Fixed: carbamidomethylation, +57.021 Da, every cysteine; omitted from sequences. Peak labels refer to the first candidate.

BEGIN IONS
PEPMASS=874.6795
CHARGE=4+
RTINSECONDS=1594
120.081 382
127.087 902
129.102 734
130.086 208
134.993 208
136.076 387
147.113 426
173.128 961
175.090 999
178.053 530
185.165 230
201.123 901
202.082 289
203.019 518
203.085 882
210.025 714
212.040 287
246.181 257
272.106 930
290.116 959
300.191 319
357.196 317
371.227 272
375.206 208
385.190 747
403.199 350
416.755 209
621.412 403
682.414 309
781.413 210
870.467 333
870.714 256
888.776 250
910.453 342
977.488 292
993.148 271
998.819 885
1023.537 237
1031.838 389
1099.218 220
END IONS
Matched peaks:
129.102,y1-H2O
130.086,y1-NH3
147.113,y1
173.128,SL-CO internal
175.090,a2
201.123,SL internal
202.082,SN internal
203.085,b2
246.181,y2
272.106,b3-H2O
290.116,b3
300.191,SLV internal
371.227,EKL internal
375.206,a4
385.190,b4-H2O
403.199,b4
781.413,y7
888.776,y23 3+
910.453,y8
998.819,y26 3+
1023.537,y9
1031.838,y27 3+
Best match: AMSLVSNEGDSEQNEIRNLQEKLESTM[+15.9949]SLVK (high, 90%)
Molecular formula: C143H243N41O56S2
Calculated monoisotopic mass: 3494.6869 Da
Precursor error: +0.6 ppm
Protein: Inositol 1,4,5-trisphosphate-gated calcium channel ITPR2 (Itpr2, Q9Z329)
Protein's organism: Mus musculus
Precursor neutral mass: 3494.689 Da
Residues the ladder does not order: A1-M2, S6-E8, G9-K22, S25-L29

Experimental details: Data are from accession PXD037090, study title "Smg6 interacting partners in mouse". Material from Mus musculus was analysed. Sample details: material: testis lysate; treatment: immunoprecipitation with anti-SMG7. enzyme=trypsin. Precursors were fragmented using HCD; instrument: LTQ Orbitrap Elite.